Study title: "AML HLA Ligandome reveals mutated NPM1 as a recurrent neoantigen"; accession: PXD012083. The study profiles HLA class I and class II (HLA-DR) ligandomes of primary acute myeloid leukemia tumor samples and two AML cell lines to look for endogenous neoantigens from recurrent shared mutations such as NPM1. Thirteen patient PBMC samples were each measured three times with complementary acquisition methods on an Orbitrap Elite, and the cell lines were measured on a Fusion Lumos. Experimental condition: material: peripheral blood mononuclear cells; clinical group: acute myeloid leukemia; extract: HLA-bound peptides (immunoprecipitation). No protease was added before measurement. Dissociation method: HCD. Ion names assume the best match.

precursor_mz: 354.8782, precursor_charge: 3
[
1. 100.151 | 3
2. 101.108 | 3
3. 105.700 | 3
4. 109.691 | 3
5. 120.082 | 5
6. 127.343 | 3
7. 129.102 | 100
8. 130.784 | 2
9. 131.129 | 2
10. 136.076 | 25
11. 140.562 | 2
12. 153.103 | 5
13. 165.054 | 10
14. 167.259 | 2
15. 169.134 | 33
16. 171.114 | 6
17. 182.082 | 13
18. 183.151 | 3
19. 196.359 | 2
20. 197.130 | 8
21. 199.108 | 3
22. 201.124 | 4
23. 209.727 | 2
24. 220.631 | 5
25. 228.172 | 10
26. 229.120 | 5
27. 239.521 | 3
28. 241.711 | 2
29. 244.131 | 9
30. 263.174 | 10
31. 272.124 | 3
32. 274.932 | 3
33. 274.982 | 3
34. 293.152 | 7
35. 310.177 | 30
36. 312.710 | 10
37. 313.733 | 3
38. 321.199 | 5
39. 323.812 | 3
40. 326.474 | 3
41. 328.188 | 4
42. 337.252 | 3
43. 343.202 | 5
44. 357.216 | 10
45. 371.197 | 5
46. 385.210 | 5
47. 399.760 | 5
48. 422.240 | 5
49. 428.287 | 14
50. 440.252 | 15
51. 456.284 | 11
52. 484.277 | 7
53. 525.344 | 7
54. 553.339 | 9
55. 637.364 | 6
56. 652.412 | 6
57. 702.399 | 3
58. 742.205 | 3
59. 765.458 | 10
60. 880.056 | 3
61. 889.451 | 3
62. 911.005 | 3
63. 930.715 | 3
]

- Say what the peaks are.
  y1+ +Y = 182.082 | y2+ +K = 310.177 | y3++ +S = 199.108 | b2+ +KV = 228.172 | b4+ +LD = 456.284 | y2-NH3+ = 293.152 | a1+ = 101.108 | a4+ = 428.287 | internal VLD = 328.188 | Y immonium = 136.076

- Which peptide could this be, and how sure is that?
  KVLDIPSKY
Confidence in the match: highly likely, 95%

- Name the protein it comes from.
  Lysine-specific demethylase 5A (KDM5A, P29375), residues 1587 to 1595.

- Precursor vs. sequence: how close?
  The deviation from the calculated m/z of 354.8780 is +0.6 ppm.